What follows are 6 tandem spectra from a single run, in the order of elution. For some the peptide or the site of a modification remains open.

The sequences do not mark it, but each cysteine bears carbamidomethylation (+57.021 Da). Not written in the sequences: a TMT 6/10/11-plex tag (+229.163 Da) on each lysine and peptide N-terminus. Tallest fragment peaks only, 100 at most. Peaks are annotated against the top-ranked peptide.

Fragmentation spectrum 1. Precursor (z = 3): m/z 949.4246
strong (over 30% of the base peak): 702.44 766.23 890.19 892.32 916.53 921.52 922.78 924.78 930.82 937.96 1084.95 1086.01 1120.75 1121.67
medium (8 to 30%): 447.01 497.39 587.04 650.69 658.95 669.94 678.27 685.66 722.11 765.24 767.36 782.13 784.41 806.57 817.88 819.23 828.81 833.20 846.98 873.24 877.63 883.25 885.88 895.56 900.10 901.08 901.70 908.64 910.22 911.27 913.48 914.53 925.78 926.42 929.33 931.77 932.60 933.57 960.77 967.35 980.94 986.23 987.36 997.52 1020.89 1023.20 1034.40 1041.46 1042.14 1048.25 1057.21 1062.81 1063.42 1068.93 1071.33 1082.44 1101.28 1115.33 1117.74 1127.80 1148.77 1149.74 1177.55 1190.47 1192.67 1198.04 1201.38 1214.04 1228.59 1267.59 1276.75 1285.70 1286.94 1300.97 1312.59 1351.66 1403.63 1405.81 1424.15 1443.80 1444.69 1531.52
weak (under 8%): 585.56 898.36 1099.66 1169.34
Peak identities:
y7: 678.27
y8: 765.24
y11: 1063.42
y13 2+: 658.95
y14: 1403.63
y14 2+: 702.44
b9: 997.52
b13: 1443.80
b14 2+: 766.23
b16 2+: 892.32
b20 2+: 1084.95
b21 2+: 1120.75
b23 2+: 1192.67
b24 2+: 1285.70
b13 isotope: 1444.69
Likeliest peptide: GGSTSYGTGSETESPRNPSSAGSWNSG
Posterior probability: 99%
PTMs: only the fixed ones | Monoisotopic mass: 2845.2590 Da | Species: Homo sapiens

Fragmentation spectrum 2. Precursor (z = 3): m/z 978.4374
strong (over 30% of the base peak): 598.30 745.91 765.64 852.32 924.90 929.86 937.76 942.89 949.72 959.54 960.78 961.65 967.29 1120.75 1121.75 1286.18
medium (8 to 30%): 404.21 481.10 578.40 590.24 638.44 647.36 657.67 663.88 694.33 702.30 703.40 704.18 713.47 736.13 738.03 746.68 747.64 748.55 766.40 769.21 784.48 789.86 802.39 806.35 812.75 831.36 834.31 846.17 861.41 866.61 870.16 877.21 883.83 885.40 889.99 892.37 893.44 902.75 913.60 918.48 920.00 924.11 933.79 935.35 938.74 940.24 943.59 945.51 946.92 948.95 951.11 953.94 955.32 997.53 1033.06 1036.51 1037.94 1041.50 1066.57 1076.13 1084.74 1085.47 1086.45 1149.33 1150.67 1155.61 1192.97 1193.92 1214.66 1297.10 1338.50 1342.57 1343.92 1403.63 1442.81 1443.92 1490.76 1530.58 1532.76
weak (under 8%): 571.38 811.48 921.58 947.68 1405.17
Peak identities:
y7: 694.33
y9: 852.32
y11: 1036.51
y14: 1403.63
y14 2+: 702.30
y15: 1490.76
y15 2+: 745.91
b14: 1530.58
b16 2+: 892.37
b17 2+: 949.72
b19 2+: 1041.50
b21 2+: 1120.75
b25 2+: 1342.57
y9-H2O: 834.31
y10-H2O: 921.58
b10-H2O: 1066.57
a7: 811.48
b14 2+ or y8: 765.64
b9 or y20 2+: 997.53
Likeliest peptide: GGSTSYGTGSETESPRNPSSAGSWNSGS
Posterior probability: 99%
PTMs: only the fixed ones | Monoisotopic mass: 2932.2910 Da | Species: Homo sapiens

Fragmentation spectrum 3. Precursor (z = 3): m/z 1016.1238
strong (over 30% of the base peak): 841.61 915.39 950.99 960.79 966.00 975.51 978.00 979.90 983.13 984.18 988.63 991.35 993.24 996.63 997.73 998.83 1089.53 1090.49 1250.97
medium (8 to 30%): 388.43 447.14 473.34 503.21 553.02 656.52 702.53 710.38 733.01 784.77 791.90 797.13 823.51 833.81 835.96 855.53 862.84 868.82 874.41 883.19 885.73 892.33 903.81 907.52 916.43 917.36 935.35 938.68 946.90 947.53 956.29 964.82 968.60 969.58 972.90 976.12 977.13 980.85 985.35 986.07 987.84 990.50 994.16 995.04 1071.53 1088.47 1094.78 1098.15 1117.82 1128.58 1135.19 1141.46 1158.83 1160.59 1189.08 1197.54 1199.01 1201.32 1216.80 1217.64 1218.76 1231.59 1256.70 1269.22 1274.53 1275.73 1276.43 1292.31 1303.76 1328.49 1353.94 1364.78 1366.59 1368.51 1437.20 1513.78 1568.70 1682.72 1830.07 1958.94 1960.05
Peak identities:
y9: 991.35
y10: 1088.47
y11: 1217.64
y12: 1364.78
y15 2+: 885.73
y23 2+: 1328.49
b2: 503.21
b9: 1276.43
b11: 1568.70
b12 2+: 841.61
b14 2+: 979.90
y10-NH3: 1071.53
y11 isotope: 1218.76
Likeliest peptide: CIPDDDEDSYEIFEPPESTVMATR picked at isotope +1
Posterior probability: 90%
PTMs: only the fixed ones | Monoisotopic mass: 3044.3470 Da | Species: Homo sapiens

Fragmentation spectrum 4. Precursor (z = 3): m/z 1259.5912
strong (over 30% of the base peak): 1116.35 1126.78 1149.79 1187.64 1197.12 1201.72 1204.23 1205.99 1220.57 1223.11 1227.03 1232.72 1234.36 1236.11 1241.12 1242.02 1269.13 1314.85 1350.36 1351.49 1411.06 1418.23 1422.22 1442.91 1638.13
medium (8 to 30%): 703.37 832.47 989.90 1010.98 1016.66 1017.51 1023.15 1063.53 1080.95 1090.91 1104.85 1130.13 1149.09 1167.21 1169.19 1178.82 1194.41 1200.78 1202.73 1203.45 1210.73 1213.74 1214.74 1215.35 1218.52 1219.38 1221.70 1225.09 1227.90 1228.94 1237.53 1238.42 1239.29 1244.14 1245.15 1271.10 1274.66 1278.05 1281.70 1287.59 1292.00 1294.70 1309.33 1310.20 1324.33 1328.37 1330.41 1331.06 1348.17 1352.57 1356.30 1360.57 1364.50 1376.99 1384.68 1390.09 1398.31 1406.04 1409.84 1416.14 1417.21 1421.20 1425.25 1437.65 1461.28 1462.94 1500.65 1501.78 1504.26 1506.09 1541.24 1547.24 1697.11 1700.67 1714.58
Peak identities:
y4: 703.37
y5: 832.47
y7: 1016.66
y21 2+: 1309.33
y23 2+: 1409.84
b12: 1500.65
b20 2+: 1223.11
b21 2+: 1287.59
b22 2+: 1331.06
b24 2+: 1416.14
prec-H3PO4 3+: 1227.03
b12 isotope: 1501.78
Likeliest peptide: GSNS(+79.97)GMDSNIDLTIVEDEEEESVALEQAQK picked at isotope +1
Posterior probability: 25%
Other contenders: GS(+79.97)NSGMDSNIDLTIVEDEEEESVALEQAQK picked at isotope +1 (25%); GSNSGMDS(+79.97)NIDLTIVEDEEEESVALEQAQK picked at isotope +1 (15%)

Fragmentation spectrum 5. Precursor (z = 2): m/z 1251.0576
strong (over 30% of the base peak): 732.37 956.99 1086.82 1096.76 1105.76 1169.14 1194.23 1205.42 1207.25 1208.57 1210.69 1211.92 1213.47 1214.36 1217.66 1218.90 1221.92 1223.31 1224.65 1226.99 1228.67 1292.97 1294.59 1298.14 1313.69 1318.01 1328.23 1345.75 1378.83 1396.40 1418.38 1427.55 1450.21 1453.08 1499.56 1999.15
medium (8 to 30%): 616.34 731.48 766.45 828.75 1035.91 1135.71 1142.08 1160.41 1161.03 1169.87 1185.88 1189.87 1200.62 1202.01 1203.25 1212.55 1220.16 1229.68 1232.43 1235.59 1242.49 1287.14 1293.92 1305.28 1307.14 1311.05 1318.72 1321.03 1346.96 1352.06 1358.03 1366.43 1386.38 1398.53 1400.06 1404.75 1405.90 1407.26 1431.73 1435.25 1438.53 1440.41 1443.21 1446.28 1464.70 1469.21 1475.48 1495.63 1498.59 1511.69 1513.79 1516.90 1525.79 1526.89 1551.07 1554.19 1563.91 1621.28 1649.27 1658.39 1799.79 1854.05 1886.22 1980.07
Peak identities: -
Likeliest peptide: no reliable match

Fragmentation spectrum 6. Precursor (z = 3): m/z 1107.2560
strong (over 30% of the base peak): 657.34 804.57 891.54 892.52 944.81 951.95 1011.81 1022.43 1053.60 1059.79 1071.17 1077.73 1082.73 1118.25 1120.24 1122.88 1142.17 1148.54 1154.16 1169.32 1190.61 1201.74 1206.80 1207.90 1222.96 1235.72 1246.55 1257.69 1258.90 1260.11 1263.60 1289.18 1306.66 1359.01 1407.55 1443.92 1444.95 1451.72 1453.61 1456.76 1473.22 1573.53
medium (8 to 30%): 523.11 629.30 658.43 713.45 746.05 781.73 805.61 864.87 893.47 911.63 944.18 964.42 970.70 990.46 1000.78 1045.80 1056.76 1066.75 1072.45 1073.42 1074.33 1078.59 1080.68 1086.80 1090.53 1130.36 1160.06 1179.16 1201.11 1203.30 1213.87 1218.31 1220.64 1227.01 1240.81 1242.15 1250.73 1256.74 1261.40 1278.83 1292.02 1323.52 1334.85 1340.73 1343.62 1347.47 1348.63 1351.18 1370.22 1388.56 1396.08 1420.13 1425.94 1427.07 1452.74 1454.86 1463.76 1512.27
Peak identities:
y5: 657.34
y6: 804.57
y7: 891.54
y8: 990.46
y9: 1077.73
y10: 1206.80
y11: 1263.60
y12: 1334.85
y13: 1463.76
b5: 713.45
b10: 1256.74
b11: 1343.62
b25 2+: 1396.08
b12-NH3: 1425.94
y5 isotope: 658.43
y9 isotope: 1078.59
Likeliest peptide: NAQIGIAM(+15.99)LVSVGNLEEAGESVSFQLQIR picked at isotope +1
Posterior probability: 45%
Other contenders: NAQIGIAM(+15.99)LVSVGN(+0.98)LEEAGESVSFQLQIR (20%); N(+0.98)AQIGIAM(+15.99)LVSVGNLEEAGESVSFQLQIR (10%); NAQ(+0.98)IGIAM(+15.99)LVSVGNLEEAGESVSFQLQIR (10%)
Species: Homo sapiens

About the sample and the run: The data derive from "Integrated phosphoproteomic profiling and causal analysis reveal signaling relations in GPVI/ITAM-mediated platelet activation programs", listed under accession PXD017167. Organism(s): Homo sapiens. The study maps phosphorylation signaling events during GPVI/ITAM-mediated stimulation of human platelets using a TMT-based phosphoproteomics workflow with causal inference analysis. Washed platelets from healthy donors were stimulated with the GPVI agonist CRP-XL under two conditions (with or without secondary-mediator inhibitors, both with Integrilin), and the multiplexed samples were enriched for phosphotyrosine peptides and then for phosphopeptides with TiO2. Experimental condition: material: washed platelets; clinical group: healthy; extract: phosphotyrosine immunoaffinity enriched peptides. Peptides were produced with trypsin as the protease. Fragmentation type: CID. Expect fragment mass errors of up to 0.5 m/z.